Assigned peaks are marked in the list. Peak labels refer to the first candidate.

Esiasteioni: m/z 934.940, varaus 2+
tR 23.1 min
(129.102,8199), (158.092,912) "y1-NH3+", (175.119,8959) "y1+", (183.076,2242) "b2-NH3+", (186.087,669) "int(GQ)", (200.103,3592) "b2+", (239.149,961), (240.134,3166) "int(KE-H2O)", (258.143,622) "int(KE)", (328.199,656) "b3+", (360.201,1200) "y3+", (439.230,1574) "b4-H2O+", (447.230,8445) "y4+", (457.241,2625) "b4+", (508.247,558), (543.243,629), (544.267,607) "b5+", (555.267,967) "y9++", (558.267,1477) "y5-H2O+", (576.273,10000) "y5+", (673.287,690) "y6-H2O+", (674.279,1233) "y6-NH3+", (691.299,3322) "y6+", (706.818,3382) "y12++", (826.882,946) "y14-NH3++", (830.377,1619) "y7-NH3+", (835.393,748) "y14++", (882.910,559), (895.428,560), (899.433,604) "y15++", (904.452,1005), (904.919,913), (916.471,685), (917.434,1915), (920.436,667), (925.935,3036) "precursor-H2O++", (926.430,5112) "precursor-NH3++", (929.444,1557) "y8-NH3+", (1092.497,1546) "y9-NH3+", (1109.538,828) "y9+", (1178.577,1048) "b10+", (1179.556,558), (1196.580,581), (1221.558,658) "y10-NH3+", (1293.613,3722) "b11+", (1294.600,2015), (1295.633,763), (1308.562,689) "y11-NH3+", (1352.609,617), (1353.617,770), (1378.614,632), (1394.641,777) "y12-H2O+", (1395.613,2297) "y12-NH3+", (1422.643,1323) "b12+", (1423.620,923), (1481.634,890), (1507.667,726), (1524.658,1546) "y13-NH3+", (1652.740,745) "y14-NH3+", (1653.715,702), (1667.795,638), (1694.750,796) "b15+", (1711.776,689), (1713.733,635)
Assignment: AQKESSEYVRDESGQR (very high)
PTMs: none
Theoretical neutral mass: 1867.8660 Da
Bond coverage: 11 of 15
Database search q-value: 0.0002
Stretches of unproven order: S6-E7, Y8-R10, G14-Q15

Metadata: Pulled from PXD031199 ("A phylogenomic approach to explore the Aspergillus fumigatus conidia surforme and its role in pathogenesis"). The sample: material: conidial surface peptides (trypsin shaving); medium: potato dextrose agar. The proteins had been digested by trypsin. Which instrument? Q Exactive HF.